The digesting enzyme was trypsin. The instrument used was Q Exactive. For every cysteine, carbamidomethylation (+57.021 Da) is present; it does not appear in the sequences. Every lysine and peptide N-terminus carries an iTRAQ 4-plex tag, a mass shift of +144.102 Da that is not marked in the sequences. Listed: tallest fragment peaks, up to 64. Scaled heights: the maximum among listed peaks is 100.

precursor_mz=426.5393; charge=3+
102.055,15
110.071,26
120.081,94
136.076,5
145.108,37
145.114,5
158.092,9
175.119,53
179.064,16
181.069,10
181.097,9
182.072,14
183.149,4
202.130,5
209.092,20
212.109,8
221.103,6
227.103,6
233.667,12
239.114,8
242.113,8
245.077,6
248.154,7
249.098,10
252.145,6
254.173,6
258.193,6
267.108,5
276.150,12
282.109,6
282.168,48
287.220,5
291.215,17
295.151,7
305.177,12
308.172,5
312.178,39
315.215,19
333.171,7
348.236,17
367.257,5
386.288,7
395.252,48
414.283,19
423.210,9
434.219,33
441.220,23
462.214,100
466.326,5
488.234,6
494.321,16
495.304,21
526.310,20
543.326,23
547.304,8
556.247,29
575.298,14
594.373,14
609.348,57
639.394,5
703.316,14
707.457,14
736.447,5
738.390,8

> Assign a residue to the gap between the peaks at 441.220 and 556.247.
It works out to 115.027, which fits aspartate (D) (residue mass 115.027).

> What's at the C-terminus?
R, that is, arginine.

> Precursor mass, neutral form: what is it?
The calculation (m/z − 1.00728) × 3 returns 1276.596 Da.

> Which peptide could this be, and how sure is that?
{"MGEIFDEHR": "confident"}

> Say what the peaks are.
175.119: y1+; 312.178: y2+; 441.220: y3+; 556.247: y4+; 703.316: y5+; 276.150: b1+; 333.171: b2+; 462.214: b3+; 575.298: b4+; 158.092: y1-NH3+; 295.151: y2-NH3+; 423.210: y3-H2O+; 212.109: y3-H2O++; 248.154: a1+; 305.177: a2+; 434.219: a3+; 547.304: a4+; 239.114: internal EH-CO; 245.077: internal DE; 249.098: internal EH-H2O; 267.108: internal EH; 102.055: Imm-E; 110.071: Imm-H; 120.081: Imm-F; 145.108: intact tag

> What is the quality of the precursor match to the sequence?
Calc. m/z 426.5403, error -2.5 ppm.

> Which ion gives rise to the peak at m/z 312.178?
Ion y2+ is the peak at m/z 312.178: the last 2 residues (HR), charge 1+.

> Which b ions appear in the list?
b1, b2, b3 and b4.

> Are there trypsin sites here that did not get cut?
None.